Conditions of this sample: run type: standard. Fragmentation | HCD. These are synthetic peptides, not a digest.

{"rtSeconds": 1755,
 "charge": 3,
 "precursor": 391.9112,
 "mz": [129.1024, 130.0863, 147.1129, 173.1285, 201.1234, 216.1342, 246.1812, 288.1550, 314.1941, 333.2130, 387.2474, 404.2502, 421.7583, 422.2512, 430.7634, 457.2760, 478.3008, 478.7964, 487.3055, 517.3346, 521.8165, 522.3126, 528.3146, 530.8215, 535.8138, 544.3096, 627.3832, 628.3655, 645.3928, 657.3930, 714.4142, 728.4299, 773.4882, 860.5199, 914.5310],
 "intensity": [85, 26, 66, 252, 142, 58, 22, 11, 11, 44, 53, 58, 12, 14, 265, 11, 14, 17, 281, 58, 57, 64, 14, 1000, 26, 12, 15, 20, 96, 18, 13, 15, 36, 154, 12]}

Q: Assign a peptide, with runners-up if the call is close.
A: ISISKQLASVK
Estimated confidence: very high, 99%

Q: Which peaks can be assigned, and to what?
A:
ion	m/z
y1	147.1129
y2	246.1812
y3	333.2130
y4	404.2502
y5	517.3346
y6	645.3928
y7	773.4882
y7^2	387.2474
y8	860.5199
y8^2	430.7634
y9^2	487.3055
y10^2	530.8215
b2	201.1234
b6	657.3930
y1-18	129.1024
y1-17	130.0863
y6-18	627.3832
y6-17	628.3655
y6-18^2	314.1941
y8-18^2	421.7583
y8-17^2	422.2512
y9-18^2	478.3008
y9-17^2	478.7964
y10-18^2	521.8165
y10-17^2	522.3126
a2	173.1285
int. SK	216.1342
int. SIS	288.1550
int. ISKQ	457.2760

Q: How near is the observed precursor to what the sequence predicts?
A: Calc. m/z 391.9116, error -0.9 ppm.

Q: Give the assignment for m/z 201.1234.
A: m/z 201.1234 is b2: the first 2 residues (IS), charge 1+.

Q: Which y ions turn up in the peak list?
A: y1, y2, y3, y4, y5, y6, y7, y8, y9 and y10.

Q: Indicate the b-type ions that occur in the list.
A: b2 and b6.